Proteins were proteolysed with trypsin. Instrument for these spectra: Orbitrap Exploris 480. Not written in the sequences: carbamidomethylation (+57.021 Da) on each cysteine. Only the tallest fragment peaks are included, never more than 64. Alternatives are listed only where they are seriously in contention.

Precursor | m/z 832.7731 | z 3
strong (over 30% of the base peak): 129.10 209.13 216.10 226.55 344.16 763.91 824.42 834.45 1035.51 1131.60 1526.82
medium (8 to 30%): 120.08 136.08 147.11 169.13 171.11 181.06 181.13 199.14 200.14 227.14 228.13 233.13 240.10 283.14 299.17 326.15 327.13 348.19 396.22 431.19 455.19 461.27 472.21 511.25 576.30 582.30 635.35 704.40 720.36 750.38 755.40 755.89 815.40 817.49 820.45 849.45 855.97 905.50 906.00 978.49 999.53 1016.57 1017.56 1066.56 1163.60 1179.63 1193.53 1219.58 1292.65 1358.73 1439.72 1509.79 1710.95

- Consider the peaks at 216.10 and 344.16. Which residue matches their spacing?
  It works out to 128.06, which fits glutamine (Q) (residue mass 128.06).

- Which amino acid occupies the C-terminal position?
  K, lysine.

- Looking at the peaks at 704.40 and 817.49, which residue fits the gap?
  Delta = 113.09; match: leucine or isoleucine (L/I) (residue mass 113.08).

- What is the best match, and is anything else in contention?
  SQQSQQVALPANIDAQLKDISNK [99%]

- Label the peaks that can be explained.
  147.11 (y(1)); 348.19 (y(3)); 461.27 (y(4)); 576.30 (y(5)); 704.40 (y(6)); 817.49 (y(7)); 1016.57 (y(9)); 1131.60 (y(10)); 1358.73 (y(12)); 1526.82 (y(14)); 763.91 (y(14)²⁺); 820.45 (y(15)²⁺); 1710.95 (y(16)); 855.97 (y(16)²⁺); 905.50 (y(17)²⁺); 216.10 (b(2)); 344.16 (b(3)); 431.19 (b(4)); 129.10 (y(1)-H2O); 1509.79 (y(14)-NH3); 755.40 (y(14)-NH3²⁺); 326.15 (b(3)-H2O); 327.13 (b(3)-NH3); 1066.56 (b(20)-NH3²⁺); 283.14 (int(PAN)); 299.17 (int(QVA)); 396.22 (int(LPAN)); 511.25 (int(PANID)); 906.00 (y(17)²⁺ isotope)

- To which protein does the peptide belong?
  S-layer protein (Ferpe_1133, H9UCJ1), residues 93 to 115.

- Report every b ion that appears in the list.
  b2, b3 and b4.

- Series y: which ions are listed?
  y1, y3, y4, y5, y6, y7, y9, y10, y12, y14, y15, y16 and y17.

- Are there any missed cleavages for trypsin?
  Cleavage did not occur after K18; the total is 1.